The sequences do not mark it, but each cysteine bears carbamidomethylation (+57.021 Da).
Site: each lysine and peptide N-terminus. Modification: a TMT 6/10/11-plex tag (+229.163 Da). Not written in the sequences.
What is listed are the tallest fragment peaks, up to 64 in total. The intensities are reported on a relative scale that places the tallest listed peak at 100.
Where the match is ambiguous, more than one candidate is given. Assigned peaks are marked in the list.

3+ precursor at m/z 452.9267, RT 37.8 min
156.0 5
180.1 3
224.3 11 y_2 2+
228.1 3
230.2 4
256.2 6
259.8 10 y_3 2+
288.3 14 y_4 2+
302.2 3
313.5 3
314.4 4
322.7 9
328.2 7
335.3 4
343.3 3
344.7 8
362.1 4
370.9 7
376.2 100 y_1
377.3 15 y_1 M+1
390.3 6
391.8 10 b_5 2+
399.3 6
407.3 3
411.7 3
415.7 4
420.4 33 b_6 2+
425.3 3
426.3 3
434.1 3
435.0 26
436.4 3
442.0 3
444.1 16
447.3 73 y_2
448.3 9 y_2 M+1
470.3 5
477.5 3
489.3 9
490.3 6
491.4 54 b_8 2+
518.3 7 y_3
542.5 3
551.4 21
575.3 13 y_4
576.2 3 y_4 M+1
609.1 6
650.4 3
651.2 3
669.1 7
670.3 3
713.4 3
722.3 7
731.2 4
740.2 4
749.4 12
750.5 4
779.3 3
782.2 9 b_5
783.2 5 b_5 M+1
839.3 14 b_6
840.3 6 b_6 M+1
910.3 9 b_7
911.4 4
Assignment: ESHAQGAAK (fairly high, 95%)
Calculated monoisotopic mass: 1355.7563 Da | Share of listed intensity explained: 60% | Protein match: Serine/threonine-protein kinase DCLK3 (DCLK3, Q9C098) | Organism: Homo sapiens | Precursor neutral mass: 1355.758 Da | Peptide ends: one end was not made by the enzyme

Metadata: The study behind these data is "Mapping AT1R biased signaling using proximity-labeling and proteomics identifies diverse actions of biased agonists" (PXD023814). The sample comes from Homo sapiens. Proteins were cut into peptides with trypsin. The spectra were recorded with CID fragmentation. Low-resolution MS/MS; allow 0.5 m/z on fragment masses.